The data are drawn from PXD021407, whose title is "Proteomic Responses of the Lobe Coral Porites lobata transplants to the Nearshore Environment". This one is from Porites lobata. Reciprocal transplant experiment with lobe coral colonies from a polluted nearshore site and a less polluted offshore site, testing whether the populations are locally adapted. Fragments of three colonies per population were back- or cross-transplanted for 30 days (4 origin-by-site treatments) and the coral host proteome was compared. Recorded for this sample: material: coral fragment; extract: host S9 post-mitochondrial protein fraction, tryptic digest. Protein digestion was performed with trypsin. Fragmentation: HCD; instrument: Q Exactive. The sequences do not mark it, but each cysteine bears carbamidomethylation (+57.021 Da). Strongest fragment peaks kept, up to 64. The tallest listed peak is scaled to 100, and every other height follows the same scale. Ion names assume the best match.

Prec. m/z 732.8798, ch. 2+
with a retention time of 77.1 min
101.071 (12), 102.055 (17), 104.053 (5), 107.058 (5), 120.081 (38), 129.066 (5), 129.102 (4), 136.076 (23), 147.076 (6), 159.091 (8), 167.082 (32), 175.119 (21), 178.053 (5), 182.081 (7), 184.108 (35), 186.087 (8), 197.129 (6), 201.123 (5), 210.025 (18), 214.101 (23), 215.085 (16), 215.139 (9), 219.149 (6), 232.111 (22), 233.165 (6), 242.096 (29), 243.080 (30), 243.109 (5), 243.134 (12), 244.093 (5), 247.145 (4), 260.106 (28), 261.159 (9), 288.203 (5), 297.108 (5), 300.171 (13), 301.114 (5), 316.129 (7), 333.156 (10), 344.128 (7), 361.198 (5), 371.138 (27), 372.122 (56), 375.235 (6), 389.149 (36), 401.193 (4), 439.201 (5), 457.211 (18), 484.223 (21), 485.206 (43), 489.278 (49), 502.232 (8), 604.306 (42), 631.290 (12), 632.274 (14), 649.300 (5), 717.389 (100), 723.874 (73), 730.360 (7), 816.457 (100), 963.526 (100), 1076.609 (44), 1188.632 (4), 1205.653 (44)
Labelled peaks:
* 175.119 = y1 +R
* 288.203 = y2 +L
* 375.235 = y3 +S
* 489.278 = y4 +N
* 604.306 = y5 +D
* 717.389 = y6 +L
* 816.457 = y7 +V
* 963.526 = y8 +F
* 1076.609 = y9 +L
* 1205.653 = y10 +E
* 260.106 = b2 +QM
* 389.149 = b3 +E
* 502.232 = b4 +L
* 649.300 = b5 +F
* 1188.632 = y10-NH3
* 242.096 = b2-H2O
* 243.080 = b2-NH3
* 371.138 = b3-H2O
* 372.122 = b3-NH3
* 484.223 = b4-H2O
* 485.206 = b4-NH3
* 631.290 = b5-H2O
* 632.274 = b5-NH3
* 730.360 = b6-H2O
* 101.071 = a1
* 232.111 = a2
* 723.874 = parent-H2O^2
* 201.123 = int(SL)
* 215.139 = int(EL-CO)
* 219.149 = int(FV-CO)
* 233.165 = int(LF-CO)
* 243.134 = int(EL)
* 247.145 = int(FV)
* 261.159 = int(LF)
* 102.055 = imm. E
* 104.053 = imm. M
* 120.081 = imm. F
Call: QMELFVLDNSLR
Confidence: confident
PTMs: none; Chemical formula: C64H105N17O20S; Share of listed intensity explained: 78%; Measured neutral mass: 1463.745 Da; Order not shown by the fragments: Q1-M2